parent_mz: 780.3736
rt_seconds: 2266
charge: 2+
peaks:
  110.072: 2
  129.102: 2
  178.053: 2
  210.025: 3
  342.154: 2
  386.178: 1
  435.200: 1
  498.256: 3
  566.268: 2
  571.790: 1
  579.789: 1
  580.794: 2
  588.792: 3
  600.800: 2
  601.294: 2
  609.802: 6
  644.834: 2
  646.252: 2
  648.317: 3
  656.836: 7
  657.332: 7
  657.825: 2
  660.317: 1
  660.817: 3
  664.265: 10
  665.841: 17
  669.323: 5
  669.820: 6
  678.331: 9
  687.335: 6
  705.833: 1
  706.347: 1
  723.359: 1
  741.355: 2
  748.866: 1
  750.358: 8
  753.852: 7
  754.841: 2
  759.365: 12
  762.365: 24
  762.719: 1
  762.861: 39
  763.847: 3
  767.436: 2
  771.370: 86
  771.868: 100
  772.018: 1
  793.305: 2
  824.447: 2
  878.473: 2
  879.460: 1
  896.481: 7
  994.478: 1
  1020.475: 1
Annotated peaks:
* 110.072 = immonium H
* 342.154 = y2
* 386.178 = b3
* 435.200 = int. DRY
* 498.256 = y3
* 600.800 = b9-H2O++
* 601.294 = b9-NH3++
* 609.802 = b9++
* 646.252 = b5-H2O
* 656.836 = y9-H2O++
* 657.332 = y9-NH3++
* 664.265 = b5
* 665.841 = y9++
* 669.323 = b10-H2O++
* 669.820 = b10-NH3++
* 678.331 = b10++
* 723.359 = y10++
* 767.436 = y5
* 771.370 = precursor-H2O++
* 771.868 = precursor-NH3++
* 793.305 = b6
* 878.473 = y6-H2O
* 879.460 = y6-NH3
* 896.481 = y6
* 994.478 = y7-NH3
Hits:
* NDRYDEIRRHW - 0.99
Precursor mass error: -4.0 ppm; Backbone bonds with an ion: 8 of 10; Protein match: Large ribosomal subunit protein eL8 (RPL7A, P62424); Protein's organism: Homo sapiens

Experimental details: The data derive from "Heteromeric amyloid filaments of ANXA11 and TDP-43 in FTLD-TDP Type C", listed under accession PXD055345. Material from Homo sapiens was analysed. Recorded for this sample: material: prefrontal cortex, sarkosyl-insoluble filament extract; clinical group: FTLD-TDP type C; extract: sarkosyl-insoluble, chymotrypsin digest; fraction: 3. Cleaved with chymotrypsin. Fragmentation by HCD; spectra measured on Q Exactive Plus.